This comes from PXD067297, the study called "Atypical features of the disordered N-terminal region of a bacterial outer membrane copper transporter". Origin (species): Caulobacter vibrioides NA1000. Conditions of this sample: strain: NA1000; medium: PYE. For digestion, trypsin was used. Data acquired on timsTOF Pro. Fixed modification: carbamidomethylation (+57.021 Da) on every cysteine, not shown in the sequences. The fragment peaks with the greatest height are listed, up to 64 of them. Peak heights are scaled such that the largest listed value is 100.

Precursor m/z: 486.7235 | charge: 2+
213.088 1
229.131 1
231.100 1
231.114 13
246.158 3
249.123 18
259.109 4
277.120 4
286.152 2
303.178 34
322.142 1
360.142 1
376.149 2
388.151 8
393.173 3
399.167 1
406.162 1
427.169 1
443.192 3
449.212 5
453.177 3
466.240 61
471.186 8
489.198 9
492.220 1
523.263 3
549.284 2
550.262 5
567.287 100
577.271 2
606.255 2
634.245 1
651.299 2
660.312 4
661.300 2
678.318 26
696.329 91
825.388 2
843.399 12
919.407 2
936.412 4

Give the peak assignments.
m/z 567.287: y5
m/z 696.329: y6
m/z 466.240: y4
m/z 303.178: y3
m/z 678.318: y6-H2O
m/z 249.123: a2
m/z 843.399: y7
m/z 489.198: b4-H2O
m/z 388.151: b3-H2O
m/z 449.212: y4-NH3
m/z 550.262: y5-NH3
m/z 259.109: b2-H2O
m/z 277.120: b2
m/z 246.158: y2
m/z 286.152: y3-NH3
m/z 549.284: y5-H2O
m/z 825.388: y7-H2O
m/z 406.162: b3
m/z 229.131: y2-NH3
m/z 231.100: internal ET
m/z 322.142: internal TYG
m/z 213.088: internal ET-H2O

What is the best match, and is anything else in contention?
1) EFETYGAR (very strong, 99%)

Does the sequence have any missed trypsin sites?
Count: 0.

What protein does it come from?
TonB-dependent receptor (CCNA_03249, A0A0H3CBW4), residues 77 to 84 (other genes whose proteins hold it: 1).